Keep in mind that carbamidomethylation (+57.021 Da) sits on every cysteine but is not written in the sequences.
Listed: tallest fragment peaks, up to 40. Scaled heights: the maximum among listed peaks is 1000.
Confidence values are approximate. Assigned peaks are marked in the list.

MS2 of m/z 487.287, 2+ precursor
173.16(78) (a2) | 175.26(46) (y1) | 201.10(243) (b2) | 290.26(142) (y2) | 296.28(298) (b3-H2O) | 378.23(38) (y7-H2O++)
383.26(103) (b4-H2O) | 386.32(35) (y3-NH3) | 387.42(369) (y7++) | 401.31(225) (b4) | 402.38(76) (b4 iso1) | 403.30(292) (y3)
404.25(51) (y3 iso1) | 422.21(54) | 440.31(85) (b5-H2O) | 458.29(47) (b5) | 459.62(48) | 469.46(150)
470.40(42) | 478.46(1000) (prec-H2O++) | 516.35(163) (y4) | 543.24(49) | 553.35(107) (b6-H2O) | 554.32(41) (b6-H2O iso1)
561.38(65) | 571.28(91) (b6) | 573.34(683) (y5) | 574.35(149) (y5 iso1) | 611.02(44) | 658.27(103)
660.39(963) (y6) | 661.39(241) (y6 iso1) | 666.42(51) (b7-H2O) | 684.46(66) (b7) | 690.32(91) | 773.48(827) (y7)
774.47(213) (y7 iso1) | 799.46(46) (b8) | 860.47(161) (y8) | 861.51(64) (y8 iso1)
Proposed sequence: LSLSGLLDR - 99%
Calculated mass: 972.5604 Da
Matched intensity: 92%
Cleavages seen: 8 of 8
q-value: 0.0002
Observed mass: 972.559 Da

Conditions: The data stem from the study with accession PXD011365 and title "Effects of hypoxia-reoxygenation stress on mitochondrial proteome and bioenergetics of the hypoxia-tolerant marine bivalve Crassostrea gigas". The sample under study is from Magallana gigas. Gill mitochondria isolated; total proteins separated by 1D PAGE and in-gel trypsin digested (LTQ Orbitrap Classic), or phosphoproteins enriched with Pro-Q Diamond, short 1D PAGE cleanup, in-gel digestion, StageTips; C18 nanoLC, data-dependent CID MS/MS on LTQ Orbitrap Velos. Sample details: material: gill mitochondria; extract: phosphoprotein-enriched mitochondrial proteins. Protein cleavage by trypsin. Fragment tolerance: 0.5 m/z.